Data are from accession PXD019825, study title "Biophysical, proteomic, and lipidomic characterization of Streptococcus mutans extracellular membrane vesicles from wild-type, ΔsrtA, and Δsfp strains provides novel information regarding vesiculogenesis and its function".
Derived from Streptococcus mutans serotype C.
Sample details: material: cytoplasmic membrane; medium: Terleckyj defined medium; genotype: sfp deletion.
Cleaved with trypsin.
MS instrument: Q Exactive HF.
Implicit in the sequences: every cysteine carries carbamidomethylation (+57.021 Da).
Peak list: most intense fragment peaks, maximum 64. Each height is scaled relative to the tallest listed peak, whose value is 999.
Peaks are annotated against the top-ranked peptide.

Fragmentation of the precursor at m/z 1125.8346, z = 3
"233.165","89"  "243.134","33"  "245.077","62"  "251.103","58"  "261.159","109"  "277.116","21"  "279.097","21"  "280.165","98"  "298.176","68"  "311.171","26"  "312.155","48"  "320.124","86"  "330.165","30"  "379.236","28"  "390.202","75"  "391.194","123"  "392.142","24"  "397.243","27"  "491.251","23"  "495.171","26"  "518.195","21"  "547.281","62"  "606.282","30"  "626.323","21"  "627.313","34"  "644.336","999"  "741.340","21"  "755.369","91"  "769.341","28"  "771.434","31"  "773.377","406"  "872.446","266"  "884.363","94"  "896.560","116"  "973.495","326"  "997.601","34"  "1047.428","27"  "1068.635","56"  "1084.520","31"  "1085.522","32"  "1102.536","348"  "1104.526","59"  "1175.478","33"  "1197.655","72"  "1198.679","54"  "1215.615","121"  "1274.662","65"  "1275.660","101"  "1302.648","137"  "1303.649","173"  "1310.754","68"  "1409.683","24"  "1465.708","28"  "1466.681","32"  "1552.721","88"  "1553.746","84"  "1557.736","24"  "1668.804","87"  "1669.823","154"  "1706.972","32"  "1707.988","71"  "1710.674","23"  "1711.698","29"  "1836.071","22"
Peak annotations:
644.336: y6
773.377: y7
1102.536: y10
973.495: y9
872.446: y8
1303.649: y12+i
1302.648: y12
391.194: y3
1215.615: y11
261.159: b2
884.363: b7
755.369: y7-H2O
233.165: a2
390.202: b3
547.281: y5
245.077: int. DE
251.103: int. SY
312.155: int. EIS-H2O
627.313: y6-NH3
1175.478: b9
243.134: int. EI
1085.522: y10-NH3
1084.520: y10-H2O
330.165: int. EIS
606.282: b5
769.341: b6
1465.708: y13
1047.428: b8
495.171: int. TDYD
392.142: int. FDE
491.251: b4
1710.674: b14
277.116: int. FE
741.340: a6
626.323: y6-H2O
279.097: int. DY
Matches: {"LFETDYDYQGSFDEISYSLETVEPGVTDR": "fairly high, 90%"}
PTMs: none
Chemical formula: C150H215N33O56
Error: -5.1 ppm
Backbone bonds with an ion: 19 of 28
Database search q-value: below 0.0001
From protein: Septation ring formation regulator EzrA (ezrA, Q8DTQ3)
Protein positions: 532-560
Measured neutral mass: 3374.482 Da
Residues the ladder does not order: L1-F2, G10-E14, I15-S16, G25-V26, T27-R29